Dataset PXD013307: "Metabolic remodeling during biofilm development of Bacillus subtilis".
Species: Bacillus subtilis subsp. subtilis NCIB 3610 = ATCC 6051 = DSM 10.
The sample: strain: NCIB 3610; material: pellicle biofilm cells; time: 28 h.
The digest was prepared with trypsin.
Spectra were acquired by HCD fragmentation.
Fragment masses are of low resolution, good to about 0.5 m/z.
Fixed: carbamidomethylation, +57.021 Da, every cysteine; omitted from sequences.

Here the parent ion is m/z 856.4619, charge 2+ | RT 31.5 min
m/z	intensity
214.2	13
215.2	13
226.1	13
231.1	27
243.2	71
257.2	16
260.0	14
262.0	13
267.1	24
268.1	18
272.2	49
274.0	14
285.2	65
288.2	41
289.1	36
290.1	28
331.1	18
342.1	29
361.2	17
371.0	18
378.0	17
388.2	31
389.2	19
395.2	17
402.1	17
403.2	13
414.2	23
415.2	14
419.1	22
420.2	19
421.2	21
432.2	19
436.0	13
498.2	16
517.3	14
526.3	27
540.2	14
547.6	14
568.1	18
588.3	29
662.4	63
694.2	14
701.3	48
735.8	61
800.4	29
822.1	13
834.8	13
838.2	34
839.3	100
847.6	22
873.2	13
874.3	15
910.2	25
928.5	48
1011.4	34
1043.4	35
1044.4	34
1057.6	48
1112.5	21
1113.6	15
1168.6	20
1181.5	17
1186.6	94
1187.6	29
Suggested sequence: KIFHEEQVLAEAAAR
Confidence: 0.99
PTMs: none
Formula: C76H122N22O23
Theoretical neutral mass: 1710.9053 Da
Precursor mass error: +2.3 ppm
Bond coverage: 10 of 14
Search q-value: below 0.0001
Protein: Amicoumacin kinase (amiN, O34640)
Observed mass: 1710.909 Da
Order taken from the database: K1-I2, A12-R15
Ion assignments: 1186.6 [y11]; 662.4 [y12^2]; 735.8 [y13^2]; 701.3 [y7]; 1057.6 [y10]; 928.5 [y9]; 1011.4 [b8]; 388.2 [y4]; 800.4 [y8]; 1187.6 [y11+i]; 588.3 [y6]; 526.3 [b4]; 847.6 [prec-18^2]; 1168.6 [y11-18]; 389.2 [b3]; 361.2 [a3]; 498.2 [a4]; 517.3 [y5]; 214.2 [a2]